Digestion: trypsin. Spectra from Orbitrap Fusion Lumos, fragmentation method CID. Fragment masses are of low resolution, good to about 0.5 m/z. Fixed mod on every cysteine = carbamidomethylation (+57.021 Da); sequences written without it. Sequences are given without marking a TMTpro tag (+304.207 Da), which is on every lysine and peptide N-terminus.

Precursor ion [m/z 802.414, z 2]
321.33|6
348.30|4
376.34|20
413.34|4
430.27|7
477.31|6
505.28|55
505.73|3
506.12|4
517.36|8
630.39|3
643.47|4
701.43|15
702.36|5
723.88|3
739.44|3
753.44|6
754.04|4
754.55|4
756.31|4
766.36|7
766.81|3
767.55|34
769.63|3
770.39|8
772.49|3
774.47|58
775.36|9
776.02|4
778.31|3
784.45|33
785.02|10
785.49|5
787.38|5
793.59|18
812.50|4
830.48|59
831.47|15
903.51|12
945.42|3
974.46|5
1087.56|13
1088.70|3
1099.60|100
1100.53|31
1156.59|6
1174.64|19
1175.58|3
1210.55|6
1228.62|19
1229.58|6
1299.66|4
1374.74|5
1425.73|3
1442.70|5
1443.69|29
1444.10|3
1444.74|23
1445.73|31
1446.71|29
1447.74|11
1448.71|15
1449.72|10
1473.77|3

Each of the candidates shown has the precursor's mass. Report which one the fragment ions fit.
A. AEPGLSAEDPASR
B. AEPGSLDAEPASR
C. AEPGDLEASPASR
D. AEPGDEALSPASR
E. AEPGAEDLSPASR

Choice D (AEPGDEALSPASR).

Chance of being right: 99%
Peak assignments:
430.27	y4
517.36	y5
630.39	y6
701.43	y7
830.48	y8
945.42	y9
1099.60	y11
1228.62	y12
376.34	b1
505.28	b2
774.47	b5
903.51	b6
974.46	b7
1087.56	b8
1174.64	b9
413.34	y4-17
812.50	y8-18
1210.55	y12-18
1156.59	b9-18
348.30	a1
477.31	a2
793.59	prec-18^2
702.36	y7 13C
775.36	b5 13C
831.47	y8 13C
1088.70	b8 13C
1100.53	y11 13C
1175.58	b9 13C
1229.58	y12 13C